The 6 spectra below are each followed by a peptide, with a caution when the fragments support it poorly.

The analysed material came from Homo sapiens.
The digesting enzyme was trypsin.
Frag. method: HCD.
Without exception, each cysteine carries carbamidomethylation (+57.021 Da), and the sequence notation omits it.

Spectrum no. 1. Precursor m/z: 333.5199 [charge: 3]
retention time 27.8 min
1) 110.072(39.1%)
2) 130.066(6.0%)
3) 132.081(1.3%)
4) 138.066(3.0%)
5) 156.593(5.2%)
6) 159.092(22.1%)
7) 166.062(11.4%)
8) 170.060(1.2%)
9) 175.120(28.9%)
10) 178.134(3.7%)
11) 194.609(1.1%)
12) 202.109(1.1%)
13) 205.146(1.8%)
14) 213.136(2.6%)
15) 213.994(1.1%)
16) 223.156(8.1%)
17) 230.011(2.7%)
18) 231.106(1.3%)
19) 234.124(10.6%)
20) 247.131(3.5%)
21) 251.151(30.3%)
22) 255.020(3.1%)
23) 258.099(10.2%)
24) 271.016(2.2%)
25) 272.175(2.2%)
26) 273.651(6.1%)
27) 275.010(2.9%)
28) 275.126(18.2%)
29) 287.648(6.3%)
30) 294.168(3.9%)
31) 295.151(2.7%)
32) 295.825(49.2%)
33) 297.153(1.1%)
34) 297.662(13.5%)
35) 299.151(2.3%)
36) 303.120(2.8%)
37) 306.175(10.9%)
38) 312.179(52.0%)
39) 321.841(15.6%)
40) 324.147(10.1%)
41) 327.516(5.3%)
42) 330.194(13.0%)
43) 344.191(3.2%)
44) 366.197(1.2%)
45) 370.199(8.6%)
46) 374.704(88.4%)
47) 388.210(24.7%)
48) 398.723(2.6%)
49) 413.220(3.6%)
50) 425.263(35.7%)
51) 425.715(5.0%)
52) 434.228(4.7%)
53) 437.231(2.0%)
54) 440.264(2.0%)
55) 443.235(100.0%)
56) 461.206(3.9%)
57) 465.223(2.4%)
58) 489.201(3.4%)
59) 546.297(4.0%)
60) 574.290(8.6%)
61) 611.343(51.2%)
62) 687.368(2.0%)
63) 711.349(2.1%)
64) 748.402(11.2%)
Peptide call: LHHWLHR
Posterior probability: 99%
Modifications: none; Precursor error: +2.0 ppm
Peak labels:
- 110.072: imm. H
- 156.593: y2 2+
- 159.092: imm. W
- 175.120: y1
- 194.609: b3 2+
- 213.136: y3 2+
- 223.156: a2
- 247.131: internal-HH-CO
- 251.151: b2
- 275.126: internal-HH
- 287.648: b4 2+
- 294.168: y2-H2O
- 295.151: y2-NH3
- 295.825: y6 3+
- 297.662: y4-NH3 2+
- 306.175: y4 2+
- 312.179: y2
- 324.147: internal-HW
- 327.516: prec-H2O 3+
- 344.191: b5 2+
- 370.199: b3-H2O
- 374.704: y5 2+
- 388.210: b3
- 425.263: y3
- 437.231: internal-HWL
- 443.235: y6 2+
- 461.206: internal-HHW
- 546.297: a4
- 574.290: b4
- 611.343: y4
- 687.368: b5
- 748.402: y5

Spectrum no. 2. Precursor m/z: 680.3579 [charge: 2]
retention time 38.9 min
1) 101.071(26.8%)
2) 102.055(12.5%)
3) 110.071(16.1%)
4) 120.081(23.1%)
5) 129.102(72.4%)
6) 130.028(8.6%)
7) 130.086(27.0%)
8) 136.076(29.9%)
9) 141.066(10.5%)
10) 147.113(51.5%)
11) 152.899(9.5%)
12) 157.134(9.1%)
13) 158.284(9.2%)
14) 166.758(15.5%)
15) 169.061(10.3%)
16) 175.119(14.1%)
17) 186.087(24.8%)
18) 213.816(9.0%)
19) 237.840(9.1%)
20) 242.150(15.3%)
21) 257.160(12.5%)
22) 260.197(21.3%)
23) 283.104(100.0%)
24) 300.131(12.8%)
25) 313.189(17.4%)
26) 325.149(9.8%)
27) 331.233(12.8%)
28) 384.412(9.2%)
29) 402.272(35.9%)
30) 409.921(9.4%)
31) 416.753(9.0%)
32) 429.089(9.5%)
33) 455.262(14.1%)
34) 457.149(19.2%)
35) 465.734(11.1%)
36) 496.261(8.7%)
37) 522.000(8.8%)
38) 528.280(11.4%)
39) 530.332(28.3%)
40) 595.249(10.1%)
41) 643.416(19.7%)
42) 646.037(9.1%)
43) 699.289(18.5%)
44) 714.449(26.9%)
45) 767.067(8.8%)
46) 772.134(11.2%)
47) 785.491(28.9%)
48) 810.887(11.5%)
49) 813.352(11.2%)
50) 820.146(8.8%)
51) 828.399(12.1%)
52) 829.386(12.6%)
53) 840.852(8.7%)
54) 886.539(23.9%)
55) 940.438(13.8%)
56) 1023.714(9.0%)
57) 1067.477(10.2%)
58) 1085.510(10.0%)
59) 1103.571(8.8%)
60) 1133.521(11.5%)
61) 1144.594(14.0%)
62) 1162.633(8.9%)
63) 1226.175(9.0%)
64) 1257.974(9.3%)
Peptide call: [Carbamyl]-QGNMTAALQAALK
Posterior probability: 99%
Modifications: carbamylation on the N-terminus; Precursor error: +2.7 ppm
Peak labels:
- 101.071: imm. Q
- 129.102: y1-H2O
- 130.086: y1-NH3
- 147.113: y1
- 260.197: y2
- 313.189: internal-ALQ
- 331.233: y3
- 402.272: y4
- 457.149: b4-NH3
- 530.332: y5
- 643.416: y6
- 699.289: b7-H2O
- 714.449: y7
- 785.491: y8
- 813.352: b8-NH3
- 886.539: y9
- 940.438: b9-H2O

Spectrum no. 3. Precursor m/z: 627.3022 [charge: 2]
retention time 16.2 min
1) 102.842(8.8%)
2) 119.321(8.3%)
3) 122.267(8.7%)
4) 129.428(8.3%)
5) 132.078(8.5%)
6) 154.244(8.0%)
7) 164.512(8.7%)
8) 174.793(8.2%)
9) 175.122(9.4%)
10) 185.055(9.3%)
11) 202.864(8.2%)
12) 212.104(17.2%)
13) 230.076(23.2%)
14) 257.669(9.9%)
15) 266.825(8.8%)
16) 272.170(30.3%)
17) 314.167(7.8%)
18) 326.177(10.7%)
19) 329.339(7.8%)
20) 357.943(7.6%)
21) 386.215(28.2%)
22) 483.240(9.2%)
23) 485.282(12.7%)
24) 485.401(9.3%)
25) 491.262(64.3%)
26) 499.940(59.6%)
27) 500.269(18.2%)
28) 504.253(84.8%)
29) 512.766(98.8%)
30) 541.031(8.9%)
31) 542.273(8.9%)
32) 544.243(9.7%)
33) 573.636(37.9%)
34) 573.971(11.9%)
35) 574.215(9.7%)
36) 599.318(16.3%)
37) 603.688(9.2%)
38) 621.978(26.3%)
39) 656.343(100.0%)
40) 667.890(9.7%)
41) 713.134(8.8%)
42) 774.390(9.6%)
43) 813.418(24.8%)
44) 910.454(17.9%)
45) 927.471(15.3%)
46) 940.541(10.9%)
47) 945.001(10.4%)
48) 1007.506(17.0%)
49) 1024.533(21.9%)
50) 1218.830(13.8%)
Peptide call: DNPNR[Deamidated]GNVNPR
Posterior probability: 98%
Modifications: citrullination on R5; Precursor error: -0.8 ppm
Peak labels:
- 175.122: y1
- 212.104: internal-NP
- 230.076: b2
- 272.170: y2
- 386.215: y3
- 485.282: y4
- 504.253: y9-NH3 2+
- 512.766: y9 2+
- 599.318: y5
- 656.343: y6
- 813.418: y7
- 910.454: y8-NH3
- 927.471: y8
- 1007.506: y9-NH3
- 1024.533: y9

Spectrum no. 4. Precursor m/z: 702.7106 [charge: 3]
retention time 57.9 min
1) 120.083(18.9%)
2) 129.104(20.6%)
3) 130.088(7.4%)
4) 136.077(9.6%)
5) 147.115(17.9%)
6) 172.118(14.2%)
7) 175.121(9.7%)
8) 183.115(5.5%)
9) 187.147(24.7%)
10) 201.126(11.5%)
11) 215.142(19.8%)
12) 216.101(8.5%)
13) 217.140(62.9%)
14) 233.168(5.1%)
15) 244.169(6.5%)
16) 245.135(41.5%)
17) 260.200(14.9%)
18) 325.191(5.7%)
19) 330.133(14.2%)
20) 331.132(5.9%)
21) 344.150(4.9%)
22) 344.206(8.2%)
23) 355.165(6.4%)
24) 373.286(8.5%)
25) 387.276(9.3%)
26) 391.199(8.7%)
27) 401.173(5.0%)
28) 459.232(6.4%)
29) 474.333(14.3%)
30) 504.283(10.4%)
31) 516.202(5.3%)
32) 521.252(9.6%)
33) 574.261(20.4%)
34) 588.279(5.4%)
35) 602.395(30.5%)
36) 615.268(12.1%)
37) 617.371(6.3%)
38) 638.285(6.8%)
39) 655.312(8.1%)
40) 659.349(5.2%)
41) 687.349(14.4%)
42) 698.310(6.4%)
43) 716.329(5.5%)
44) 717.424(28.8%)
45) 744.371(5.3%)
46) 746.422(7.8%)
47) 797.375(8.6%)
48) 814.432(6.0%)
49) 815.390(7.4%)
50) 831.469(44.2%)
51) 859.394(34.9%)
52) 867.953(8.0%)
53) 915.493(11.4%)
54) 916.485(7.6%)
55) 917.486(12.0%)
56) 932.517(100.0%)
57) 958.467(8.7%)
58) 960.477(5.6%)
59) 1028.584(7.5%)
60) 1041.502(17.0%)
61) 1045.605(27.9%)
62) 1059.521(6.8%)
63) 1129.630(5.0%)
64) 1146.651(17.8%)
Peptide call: [Acetyl]-KSDQKTTESTVTRKTEPK
Posterior probability: 50%
Other candidates: K[Acetyl]SDQKTTESTVTRKTEPK (10%)
The site of the modification is ambiguous.
Peak labels for the first candidate:
- 130.088: y1-NH3
- 147.115: y1
- 244.169: y2
- 355.165: b3-H2O
- 744.371: b13-NH3 2+
- 916.485: y16-NH3 2+
- 960.477: b8
- 1129.630: y10-NH3
- 1146.651: y10

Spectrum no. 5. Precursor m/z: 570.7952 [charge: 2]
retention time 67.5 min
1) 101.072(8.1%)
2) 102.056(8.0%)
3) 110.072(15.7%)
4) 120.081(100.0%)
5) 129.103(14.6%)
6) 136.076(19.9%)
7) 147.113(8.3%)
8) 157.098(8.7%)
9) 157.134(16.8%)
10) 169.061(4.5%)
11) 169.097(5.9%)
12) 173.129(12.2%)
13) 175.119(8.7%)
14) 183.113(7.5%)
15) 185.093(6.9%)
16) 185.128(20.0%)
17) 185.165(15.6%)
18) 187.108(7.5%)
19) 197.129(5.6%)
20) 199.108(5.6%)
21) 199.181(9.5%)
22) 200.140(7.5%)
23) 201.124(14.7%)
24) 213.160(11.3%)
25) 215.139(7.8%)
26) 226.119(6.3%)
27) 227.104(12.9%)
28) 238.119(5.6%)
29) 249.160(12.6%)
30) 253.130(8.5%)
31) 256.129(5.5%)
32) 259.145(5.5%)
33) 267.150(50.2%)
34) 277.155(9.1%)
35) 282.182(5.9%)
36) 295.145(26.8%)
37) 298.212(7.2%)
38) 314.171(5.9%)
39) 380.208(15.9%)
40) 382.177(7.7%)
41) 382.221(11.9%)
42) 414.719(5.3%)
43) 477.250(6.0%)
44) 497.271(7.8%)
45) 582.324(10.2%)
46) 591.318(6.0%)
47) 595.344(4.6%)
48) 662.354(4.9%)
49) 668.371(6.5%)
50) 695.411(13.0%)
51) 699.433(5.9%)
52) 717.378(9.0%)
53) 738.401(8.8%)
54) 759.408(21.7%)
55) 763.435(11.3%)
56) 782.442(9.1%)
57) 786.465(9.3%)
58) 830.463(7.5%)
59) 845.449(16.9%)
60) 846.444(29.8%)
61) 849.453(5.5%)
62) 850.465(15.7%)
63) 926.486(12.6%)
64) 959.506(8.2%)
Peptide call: FFSPAIM[Oxidation]SPK
Posterior probability: 99%
Modifications: oxidation on M7; Precursor error: +6.4 ppm
Peak labels:
- 120.081: imm. F
- 129.103: y1-H2O
- 147.113: y1
- 238.119: internal-SPA-H2O
- 256.129: internal-SPA
- 267.150: a2
- 282.182: internal-PAI
- 295.145: b2
- 314.171: y3-NH3
- 380.208: y7 2+
- 382.177: b3
- 414.719: y8-H2O 2+
- 591.318: y5
- 662.354: y6
- 695.411: y7-CH4SO
- 759.408: y7
- 782.442: y8-CH4SO
- 846.444: y8

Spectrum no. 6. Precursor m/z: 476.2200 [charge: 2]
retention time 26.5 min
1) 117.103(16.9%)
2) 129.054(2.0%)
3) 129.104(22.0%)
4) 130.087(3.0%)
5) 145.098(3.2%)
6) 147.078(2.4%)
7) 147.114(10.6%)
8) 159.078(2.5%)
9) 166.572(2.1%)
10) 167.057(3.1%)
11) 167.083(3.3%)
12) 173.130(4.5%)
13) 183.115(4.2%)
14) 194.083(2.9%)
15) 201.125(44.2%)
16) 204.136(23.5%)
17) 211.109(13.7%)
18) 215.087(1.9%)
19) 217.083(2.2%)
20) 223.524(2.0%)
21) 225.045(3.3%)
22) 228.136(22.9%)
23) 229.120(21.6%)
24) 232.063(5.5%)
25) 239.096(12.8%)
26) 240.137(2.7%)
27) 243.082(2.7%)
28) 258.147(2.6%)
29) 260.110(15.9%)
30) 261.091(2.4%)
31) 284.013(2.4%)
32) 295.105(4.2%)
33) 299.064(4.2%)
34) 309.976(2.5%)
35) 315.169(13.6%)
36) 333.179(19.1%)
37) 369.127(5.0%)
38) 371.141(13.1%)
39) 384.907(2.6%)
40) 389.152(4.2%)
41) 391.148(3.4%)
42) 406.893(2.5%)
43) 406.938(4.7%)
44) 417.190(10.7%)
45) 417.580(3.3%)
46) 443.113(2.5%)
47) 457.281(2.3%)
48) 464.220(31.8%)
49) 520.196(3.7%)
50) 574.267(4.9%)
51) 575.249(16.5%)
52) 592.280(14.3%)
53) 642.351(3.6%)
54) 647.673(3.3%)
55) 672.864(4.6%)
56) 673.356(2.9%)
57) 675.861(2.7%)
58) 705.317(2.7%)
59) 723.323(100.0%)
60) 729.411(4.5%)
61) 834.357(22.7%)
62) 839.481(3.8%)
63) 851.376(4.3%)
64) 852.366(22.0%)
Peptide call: VQ[Deamidated]MQMEGK
Posterior probability: 90%
Other candidates: VQMQMEGK picked at isotope +1 (10%)
The 1 Da shift has two readings: isotope or deamidation.
Modifications: deamidation on Q2; Precursor error: +5.6 ppm
Peak labels for the first candidate:
- 129.104: y1-H2O
- 130.087: y1-NH3
- 147.114: y1
- 201.125: a2
- 204.136: y2
- 211.109: b2-H2O
- 229.120: b2
- 260.110: internal-MQ
- 261.091: internal-Q[Deamidated]M
- 315.169: y3-H2O
- 333.179: y3
- 389.152: internal-Q[Deamidated]MQ
- 391.148: internal-MQM
- 464.220: y4
- 520.196: internal-Q[Deamidated]MQM
- 574.267: y5-H2O
- 575.249: y5-NH3
- 592.280: y5
- 705.317: y6-H2O
- 723.323: y6
- 834.357: y7-H2O
- 852.366: y7